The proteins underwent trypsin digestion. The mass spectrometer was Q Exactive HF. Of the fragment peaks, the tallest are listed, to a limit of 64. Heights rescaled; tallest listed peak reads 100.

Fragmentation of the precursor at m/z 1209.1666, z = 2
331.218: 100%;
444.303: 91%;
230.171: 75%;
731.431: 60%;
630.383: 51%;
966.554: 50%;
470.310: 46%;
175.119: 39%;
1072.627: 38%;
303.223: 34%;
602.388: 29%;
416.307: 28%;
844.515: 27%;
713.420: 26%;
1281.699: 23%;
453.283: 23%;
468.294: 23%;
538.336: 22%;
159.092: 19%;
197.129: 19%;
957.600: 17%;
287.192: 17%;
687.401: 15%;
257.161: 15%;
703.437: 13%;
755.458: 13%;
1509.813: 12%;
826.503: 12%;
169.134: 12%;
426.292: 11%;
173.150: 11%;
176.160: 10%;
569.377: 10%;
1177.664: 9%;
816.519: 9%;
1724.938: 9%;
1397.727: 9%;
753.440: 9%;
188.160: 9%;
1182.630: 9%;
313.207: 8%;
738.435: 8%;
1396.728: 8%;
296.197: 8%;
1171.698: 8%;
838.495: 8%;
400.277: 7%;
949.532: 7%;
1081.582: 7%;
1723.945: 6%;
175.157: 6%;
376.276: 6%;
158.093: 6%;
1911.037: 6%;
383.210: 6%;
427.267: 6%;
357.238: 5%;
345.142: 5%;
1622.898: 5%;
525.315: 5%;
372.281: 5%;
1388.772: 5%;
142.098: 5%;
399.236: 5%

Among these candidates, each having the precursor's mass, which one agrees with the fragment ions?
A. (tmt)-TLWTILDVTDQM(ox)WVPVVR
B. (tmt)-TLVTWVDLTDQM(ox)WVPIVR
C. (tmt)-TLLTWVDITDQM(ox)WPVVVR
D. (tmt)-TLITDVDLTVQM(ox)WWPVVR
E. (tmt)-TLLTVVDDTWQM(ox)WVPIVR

Answer: A
Matching the b and y ions to the spectrum gives 12 for A, 3 for B, 7 for C, 4 for D and 3 for E.

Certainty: 99%
Interpreted peaks: y1 at 175.119; y4 at 470.310; y5 at 569.377; y6 at 755.458; b1 at 331.218; b2 at 444.303; b3 at 630.383; b4 at 731.431; b5 at 844.515; b6 at 957.600; b7 at 1072.627; b8 at 1171.698; y1-NH3 at 158.093; y2-NH3 at 257.161; y4-NH3 at 453.283; y6-NH3 at 738.435; y7-CH4SO at 838.495; y8-CH4SO at 966.554; y9-CH4SO at 1081.582; y10-CH4SO at 1182.630; y11-CH4SO at 1281.699; y12-CH4SO at 1396.728; y13-CH4SO at 1509.813; y14-CH4SO at 1622.898; y15-CH4SO at 1723.945; b2-H2O at 426.292; b4-H2O at 713.420; b5-H2O at 826.503; a1 at 303.223; a2 at 416.307; a3 at 602.388; a4 at 703.437; a5 at 816.519; internal VP-CO at 169.134; internal VP at 197.129; internal VPV at 296.197; internal TDQ at 345.142; internal WVP at 383.210; imm(W) at 159.092; intact tag at 230.171; y12-CH4SO+i at 1397.727; y15-CH4SO+i at 1724.938